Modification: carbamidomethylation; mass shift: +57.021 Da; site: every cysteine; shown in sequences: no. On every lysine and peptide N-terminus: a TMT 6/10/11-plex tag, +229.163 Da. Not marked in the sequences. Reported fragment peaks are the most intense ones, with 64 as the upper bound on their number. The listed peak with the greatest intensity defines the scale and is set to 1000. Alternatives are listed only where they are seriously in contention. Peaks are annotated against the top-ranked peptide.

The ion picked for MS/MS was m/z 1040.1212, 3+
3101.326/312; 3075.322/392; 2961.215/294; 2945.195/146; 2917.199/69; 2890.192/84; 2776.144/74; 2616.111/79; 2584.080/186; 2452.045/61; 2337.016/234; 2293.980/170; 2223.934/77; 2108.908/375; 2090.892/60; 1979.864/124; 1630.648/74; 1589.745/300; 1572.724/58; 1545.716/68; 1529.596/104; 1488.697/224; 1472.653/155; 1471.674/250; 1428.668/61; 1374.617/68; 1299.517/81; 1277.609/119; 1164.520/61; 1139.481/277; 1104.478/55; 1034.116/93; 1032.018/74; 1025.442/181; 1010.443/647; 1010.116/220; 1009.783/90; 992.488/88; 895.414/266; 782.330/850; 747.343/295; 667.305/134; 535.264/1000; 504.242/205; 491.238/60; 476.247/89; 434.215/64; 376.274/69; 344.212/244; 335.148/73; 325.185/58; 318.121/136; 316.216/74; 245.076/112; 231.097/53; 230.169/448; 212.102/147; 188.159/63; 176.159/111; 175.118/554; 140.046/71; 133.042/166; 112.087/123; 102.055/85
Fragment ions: 102.055 = imm(E) | 112.087 = imm(R-NH3) | 133.042 = imm(C(cam)) | 175.118 = y1 | 212.102 = internal PN | 230.169 = cleaved tag | 231.097 = internal TE | 245.076 = internal DE | 316.216 = a1 | 318.121 = y2-NH3 | 325.185 = internal PNI | 335.148 = y2 | 344.212 = b1 | 434.215 = y3 | 476.247 = a2 | 504.242 = b2 | 535.264 = y4 | 667.305 = b3 | 747.343 = y6 | 782.330 = b4 | 895.414 = b5 | 1010.443 = b6 | 1034.116 = p-H2O+++ | 1139.481 = b7 | 1164.520 = y9 | 1277.609 = y10 | 1299.517 = b8 | 1374.617 = y11-NH3 | 1471.674 = y12-NH3 | 1488.697 = y12 | 1529.596 = b10 | 1572.724 = y13-NH3 | 1589.745 = y13 | 1630.648 = b11 | 1979.864 = y16 | 2090.892 = y17-H2O | 2108.908 = y17 | 2223.934 = y18 | 2337.016 = y19 | 2452.045 = y20 | 2584.080 = b19
Likeliest peptide: NCYDIDECTETPNICTRPDTVCR
Certainty: 99%
Elemental formula: C122[13C]4H201N36[15N]O47S4 | Precursor mass error: -1.5 ppm | Intensity explained: 74% | Bonds covered: 17 of 22 | Organism: Nematostella vectensis | Order not fixed by the main ion series: T9-E10, P12-N13, C15-R17, P18-D19

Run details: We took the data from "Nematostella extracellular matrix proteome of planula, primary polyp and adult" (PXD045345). Species of origin: Nematostella vectensis. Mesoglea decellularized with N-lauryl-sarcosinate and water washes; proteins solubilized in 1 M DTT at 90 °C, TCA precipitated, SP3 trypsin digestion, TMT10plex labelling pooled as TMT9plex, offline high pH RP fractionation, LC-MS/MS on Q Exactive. Proteins were digested with trypsin. Acquisition instrument: Q Exactive.